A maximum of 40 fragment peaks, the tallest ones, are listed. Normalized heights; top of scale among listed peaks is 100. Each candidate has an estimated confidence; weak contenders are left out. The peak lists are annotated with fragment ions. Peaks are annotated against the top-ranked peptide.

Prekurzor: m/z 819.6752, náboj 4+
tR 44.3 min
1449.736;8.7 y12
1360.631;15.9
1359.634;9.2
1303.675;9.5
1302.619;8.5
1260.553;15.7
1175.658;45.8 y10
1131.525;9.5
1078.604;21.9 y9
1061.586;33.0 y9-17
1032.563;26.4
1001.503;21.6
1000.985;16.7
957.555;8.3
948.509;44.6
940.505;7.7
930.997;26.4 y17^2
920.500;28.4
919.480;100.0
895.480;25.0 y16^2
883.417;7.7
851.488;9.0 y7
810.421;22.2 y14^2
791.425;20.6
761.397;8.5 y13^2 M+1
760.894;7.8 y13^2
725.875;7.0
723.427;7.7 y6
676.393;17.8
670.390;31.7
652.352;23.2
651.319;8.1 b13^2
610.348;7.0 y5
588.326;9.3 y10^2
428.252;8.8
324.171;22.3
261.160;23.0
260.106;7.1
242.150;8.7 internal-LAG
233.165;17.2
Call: KLVNSVAGC[+57.0215]ADDALAGLVAC[+57.0215]NPNLQLLQGHR with an M+1 precursor, probable, 85%
Chemical formula: C138H232N44O44S2
Theoretical neutral mass: 3273.6710 Da
From protein: Triokinase/FMN cyclase (TKFC, Q3LXA3)
Residues: 5-35
Protein's organism: Homo sapiens

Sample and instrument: organism=Homo sapiens. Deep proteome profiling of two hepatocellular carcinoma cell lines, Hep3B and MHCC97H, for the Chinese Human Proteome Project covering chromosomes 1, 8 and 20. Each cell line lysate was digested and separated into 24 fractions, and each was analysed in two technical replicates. Sample details: run type: fraction series; strain: MHCC97H; material: cells; health: hepatocellular carcinoma; method: Q Exactive, data-dependent LC-MS/MS; fraction: fraction 17. How were the ions fragmented? By HCD.